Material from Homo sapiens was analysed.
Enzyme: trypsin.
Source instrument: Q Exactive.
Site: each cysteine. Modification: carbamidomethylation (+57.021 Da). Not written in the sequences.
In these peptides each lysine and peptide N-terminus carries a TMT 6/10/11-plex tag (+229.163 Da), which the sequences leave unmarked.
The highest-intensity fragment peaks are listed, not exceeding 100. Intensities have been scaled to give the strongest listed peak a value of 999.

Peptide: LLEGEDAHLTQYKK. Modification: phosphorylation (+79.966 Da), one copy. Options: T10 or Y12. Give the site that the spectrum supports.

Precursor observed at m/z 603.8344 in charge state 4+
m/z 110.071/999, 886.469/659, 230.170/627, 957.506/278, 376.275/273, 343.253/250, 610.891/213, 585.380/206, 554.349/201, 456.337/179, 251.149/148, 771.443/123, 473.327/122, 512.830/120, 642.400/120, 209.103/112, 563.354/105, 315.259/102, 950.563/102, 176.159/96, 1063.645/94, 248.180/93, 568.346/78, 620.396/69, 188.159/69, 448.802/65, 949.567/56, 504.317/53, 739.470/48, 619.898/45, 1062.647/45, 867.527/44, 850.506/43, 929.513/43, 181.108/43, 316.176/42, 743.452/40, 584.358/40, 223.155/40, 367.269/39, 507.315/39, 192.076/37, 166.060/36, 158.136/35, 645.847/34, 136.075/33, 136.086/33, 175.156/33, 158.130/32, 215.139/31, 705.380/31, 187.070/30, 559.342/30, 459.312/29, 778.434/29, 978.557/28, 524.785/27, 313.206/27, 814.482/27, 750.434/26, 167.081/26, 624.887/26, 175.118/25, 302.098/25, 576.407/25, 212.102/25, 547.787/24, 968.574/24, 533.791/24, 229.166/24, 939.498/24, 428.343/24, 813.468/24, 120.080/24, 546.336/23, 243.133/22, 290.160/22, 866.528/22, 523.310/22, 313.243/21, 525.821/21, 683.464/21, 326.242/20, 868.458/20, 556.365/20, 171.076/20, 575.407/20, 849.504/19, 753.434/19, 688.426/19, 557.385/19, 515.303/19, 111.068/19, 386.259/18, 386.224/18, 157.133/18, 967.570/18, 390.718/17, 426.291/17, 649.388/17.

The signal assigned to y3^2+ at 448.802 and y4^2+ at 512.830 is compatible with T10 and not with Y12. Answer: T10 (LLEGEDAHLT(+79.97)QYKK).

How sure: 0.99
Assigned peaks:
* 110.071 = imm. H
* 136.075 = imm. Y
* 181.108 = int(AH-CO)
* 187.070 = int(EG)
* 209.103 = int(AH)
* 215.139 = int(LE-CO)
* 223.155 = int(HL-CO)
* 230.170 = whole tag
* 243.133 = int(LE)
* 251.149 = int(HL)
* 302.098 = int(GED)
* 315.259 = a1
* 343.253 = b1
* 367.269 = y2^2+
* 376.275 = y1
* 428.343 = a2
* 448.802 = y3^2+
* 456.337 = b2
* 504.317 = y4-NH3^2+
* 512.830 = y4^2+
* 547.787 = b8^2+
* 554.349 = y5-H3PO4^2+
* 557.385 = a3
* 585.380 = b3
* 610.891 = y6-H3PO4^2+
* 642.400 = b4
* 645.847 = b10-H3PO4^2+
* 649.388 = int(QYK)
* 743.452 = a5
* 753.434 = b5-H2O
* 771.443 = b5
* 868.458 = b6-H2O
* 886.469 = b6
* 929.513 = a7
* 939.498 = b7-H2O
* 957.506 = b7